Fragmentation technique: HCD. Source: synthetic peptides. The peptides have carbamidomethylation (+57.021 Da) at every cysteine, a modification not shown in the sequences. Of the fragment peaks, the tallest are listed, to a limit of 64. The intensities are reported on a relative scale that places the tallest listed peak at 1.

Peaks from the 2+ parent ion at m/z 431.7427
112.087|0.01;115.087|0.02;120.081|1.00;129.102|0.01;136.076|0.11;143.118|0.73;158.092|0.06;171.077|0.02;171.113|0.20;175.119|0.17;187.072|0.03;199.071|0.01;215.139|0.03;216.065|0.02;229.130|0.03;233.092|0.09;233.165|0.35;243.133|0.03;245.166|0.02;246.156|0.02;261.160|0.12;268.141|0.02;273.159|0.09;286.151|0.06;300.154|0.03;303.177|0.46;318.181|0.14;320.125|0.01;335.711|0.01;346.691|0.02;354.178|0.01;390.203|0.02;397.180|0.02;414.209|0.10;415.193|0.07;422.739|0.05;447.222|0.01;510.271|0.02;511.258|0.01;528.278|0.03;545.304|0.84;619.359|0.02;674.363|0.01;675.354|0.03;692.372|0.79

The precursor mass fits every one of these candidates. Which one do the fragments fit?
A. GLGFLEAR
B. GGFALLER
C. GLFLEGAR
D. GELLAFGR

C fits best. Matched b and y ions stand at 6 for A, 1 for B, 9 for C and 3 for D.

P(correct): 0.98
Fragment ions:
mz,ion
112.087,immonium R-NH3
120.081,immonium F
143.118,a(2)
158.092,y(1)-NH3
171.113,b(2)
175.119,y(1)
187.072,internal-EG
215.139,internal-LE-CO
229.130,y(2)-NH3
233.165,internal-LF-CO
243.133,internal-LE
246.156,y(2)
261.160,internal-LF
273.159,y(5)^2
286.151,y(3)-NH3
300.154,internal-LEG
303.177,y(3)
318.181,b(3)
346.691,y(6)^2
390.203,internal-FLE
414.209,y(4)-H2O
415.193,y(4)-NH3
422.739,parent-H2O^2
447.222,internal-FLEG
528.278,y(5)-NH3
545.304,y(5)
674.363,y(6)-H2O
692.372,y(6)